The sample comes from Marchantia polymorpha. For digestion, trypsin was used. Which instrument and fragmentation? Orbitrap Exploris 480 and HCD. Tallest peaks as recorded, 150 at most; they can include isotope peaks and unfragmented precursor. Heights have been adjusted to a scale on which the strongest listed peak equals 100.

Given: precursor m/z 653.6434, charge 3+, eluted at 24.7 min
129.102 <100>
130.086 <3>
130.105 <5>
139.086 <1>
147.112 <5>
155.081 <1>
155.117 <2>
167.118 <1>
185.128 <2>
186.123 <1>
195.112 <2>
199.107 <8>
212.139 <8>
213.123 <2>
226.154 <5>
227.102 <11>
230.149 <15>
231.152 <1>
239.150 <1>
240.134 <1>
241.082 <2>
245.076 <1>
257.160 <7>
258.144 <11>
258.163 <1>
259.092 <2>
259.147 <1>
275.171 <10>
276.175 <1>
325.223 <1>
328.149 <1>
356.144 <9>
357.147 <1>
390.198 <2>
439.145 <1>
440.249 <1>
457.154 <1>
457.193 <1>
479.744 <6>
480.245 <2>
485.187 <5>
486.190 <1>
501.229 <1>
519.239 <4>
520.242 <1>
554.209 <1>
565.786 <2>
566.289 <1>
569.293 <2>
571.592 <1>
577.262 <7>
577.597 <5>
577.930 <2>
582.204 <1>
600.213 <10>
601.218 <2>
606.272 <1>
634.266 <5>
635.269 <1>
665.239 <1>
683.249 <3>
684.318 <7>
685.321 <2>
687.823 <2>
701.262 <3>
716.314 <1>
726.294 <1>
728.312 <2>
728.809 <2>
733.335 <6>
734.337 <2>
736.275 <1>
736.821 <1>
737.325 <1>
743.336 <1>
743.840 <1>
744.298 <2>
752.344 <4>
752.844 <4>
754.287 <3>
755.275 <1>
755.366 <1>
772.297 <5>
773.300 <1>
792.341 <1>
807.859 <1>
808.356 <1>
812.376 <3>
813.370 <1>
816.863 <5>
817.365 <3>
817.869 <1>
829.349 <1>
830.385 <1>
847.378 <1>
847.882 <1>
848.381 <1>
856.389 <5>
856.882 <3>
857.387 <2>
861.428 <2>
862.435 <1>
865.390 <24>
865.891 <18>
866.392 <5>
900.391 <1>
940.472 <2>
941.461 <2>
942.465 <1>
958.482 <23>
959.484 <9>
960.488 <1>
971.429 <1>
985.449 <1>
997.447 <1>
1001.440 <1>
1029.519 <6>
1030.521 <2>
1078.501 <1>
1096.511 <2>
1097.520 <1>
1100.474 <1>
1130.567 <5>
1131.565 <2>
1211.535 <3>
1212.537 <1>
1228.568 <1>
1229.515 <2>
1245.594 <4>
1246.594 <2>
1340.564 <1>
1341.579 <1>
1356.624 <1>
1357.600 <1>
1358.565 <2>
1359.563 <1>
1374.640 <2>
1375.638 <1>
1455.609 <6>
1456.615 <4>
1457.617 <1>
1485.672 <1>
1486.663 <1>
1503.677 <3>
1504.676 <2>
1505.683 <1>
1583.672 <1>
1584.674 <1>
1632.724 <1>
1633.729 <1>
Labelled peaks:
| m/z | ion |
|---|---|
| 147.112 | y1 |
| 275.171 | y2 |
| 390.198 | y3 |
| 519.239 | y4 |
| 634.266 | y5 |
| 733.335 | y6 |
| 861.428 | y7 |
| 958.482 | y8 |
| 479.744 | y8++ |
| 1029.519 | y9 |
| 1130.567 | y10 |
| 565.786 | y10++ |
| 1245.594 | y11 |
| 1374.640 | y12 |
| 687.823 | y12++ |
| 1503.677 | y13 |
| 752.344 | y13++ |
| 1632.724 | y14 |
| 816.863 | y14++ |
| 865.390 | y15++ |
| 577.262 | y15+++ |
| 230.149 | b2 |
| 829.349 | b7 |
| 1001.440 | b9 |
| 129.102 | y1-H2O |
| 130.086 | y1-NH3 |
| 257.160 | y2-H2O |
| 258.144 | y2-NH3 |
| 501.229 | y4-H2O |
| 716.314 | y6-NH3 |
| 940.472 | y8-H2O |
| 941.461 | y8-NH3 |
| 1228.568 | y11-NH3 |
| 1356.624 | y12-H2O |
| 1357.600 | y12-NH3 |
| 1485.672 | y13-H2O |
| 1486.663 | y13-NH3 |
| 743.336 | y13-H2O++ |
| 807.859 | y14-H2O++ |
| 856.389 | y15-H2O++ |
| 212.139 | b2-H2O |
| 213.123 | b2-NH3 |
| 457.193 | b8-NH3++ |
| 199.107 | int(PE-CO) |
| 226.154 | int(KP) |
| 227.102 | int(PE) |
| 241.082 | int(EE-H2O) |
| 245.076 | int(ED) |
| 259.092 | int(EE) |
| 325.223 | int(PKV) |
| 356.144 | int(PEE) |
| 440.249 | int(PKVD) |
| 485.187 | int(PEEE) |
| 569.293 | int(PKVDE) |
| 600.213 | int(PEEED) |
| 684.318 | int(PKVDED) |
| 701.262 | int(PEEEDT) |
| 130.105 | y1-H2O isotope |
| 231.152 | b2 isotope |
| 258.163 | y2-H2O isotope |
| 259.147 | y2-NH3 isotope |
| 276.175 | y2 isotope |
| 357.147 | int(PEE) isotope |
| 480.245 | y8++ isotope |
| 486.190 | int(PEEE) isotope |
| 520.242 | y4 isotope |
| 566.289 | y10++ isotope |
| 577.597 | y15+++ isotope |
| 577.930 | y15+++ 2nd isotope |
| 601.218 | int(PEEED) isotope |
| 635.269 | y5 isotope |
| 685.321 | int(PKVDED) isotope |
| 734.337 | y6 isotope |
| 743.840 | y13-H2O++ isotope |
| 752.844 | y13++ isotope |
| 808.356 | y14-H2O++ isotope |
| 817.365 | y14++ isotope |
| 817.869 | y14++ 2nd isotope |
| 862.435 | y7 isotope |
| 865.891 | y15++ isotope |
| 866.392 | y15++ 2nd isotope |
| 942.465 | y8-NH3 isotope |
| 959.484 | y8 isotope |
| 960.488 | y8 2nd isotope |
| 1030.521 | y9 isotope |
| 1131.565 | y10 isotope |
| 1246.594 | y11 isotope |
| 1375.638 | y12 isotope |
| 1504.676 | y13 isotope |
| 1505.683 | y13 2nd isotope |
| 1633.729 | y14 isotope |
Top hit: TKPEEEDTAPKVDEDQK (almost certain)
Modifications: none
Formula: C81H131N21O35
Explained intensity: 84%
Bond coverage: 15 of 16
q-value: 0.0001
Protein's organism: Marchantia polymorpha
Precursor neutral mass: 1957.908 Da